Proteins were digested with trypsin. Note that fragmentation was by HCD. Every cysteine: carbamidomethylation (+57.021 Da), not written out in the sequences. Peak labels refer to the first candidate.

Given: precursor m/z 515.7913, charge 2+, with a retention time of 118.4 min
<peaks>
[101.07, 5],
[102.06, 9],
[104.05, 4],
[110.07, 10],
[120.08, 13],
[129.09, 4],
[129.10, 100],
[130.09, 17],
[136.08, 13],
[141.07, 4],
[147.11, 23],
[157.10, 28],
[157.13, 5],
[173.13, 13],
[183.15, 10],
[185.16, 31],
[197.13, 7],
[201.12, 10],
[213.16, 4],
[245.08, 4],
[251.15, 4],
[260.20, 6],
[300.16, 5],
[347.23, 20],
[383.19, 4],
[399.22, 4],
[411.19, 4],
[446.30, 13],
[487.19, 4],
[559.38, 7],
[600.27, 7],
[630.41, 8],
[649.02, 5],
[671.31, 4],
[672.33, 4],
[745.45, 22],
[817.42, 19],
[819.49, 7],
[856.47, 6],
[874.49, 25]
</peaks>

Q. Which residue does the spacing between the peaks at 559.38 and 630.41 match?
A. The two peaks differ by 71.03; this matches alanine (A), residue mass 71.04.

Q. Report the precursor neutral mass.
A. Subtract 1.00728 from the m/z and multiply the result by 2: 1029.568 Da.

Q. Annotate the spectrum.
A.
* 147.11 = y1 +K
* 260.20 = y2 +L
* 347.23 = y3 +S
* 446.30 = y4 +V
* 559.38 = y5 +L
* 630.41 = y6 +A
* 745.45 = y7 +D
* 874.49 = y8 +E
* 157.10 = b2 +GV
* 130.09 = y1-NH3
* 856.47 = y8-H2O
* 129.10 = a2
* 173.13 = int. SL-CO
* 185.16 = int. LV-CO
* 201.12 = int. SL
* 213.16 = int. LV
* 245.08 = int. ED
* 300.16 = int. DAL
* 399.22 = int. DALV
* 102.06 = imm(E)

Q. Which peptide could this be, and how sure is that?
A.
1. GVEDALVSLK, 0.99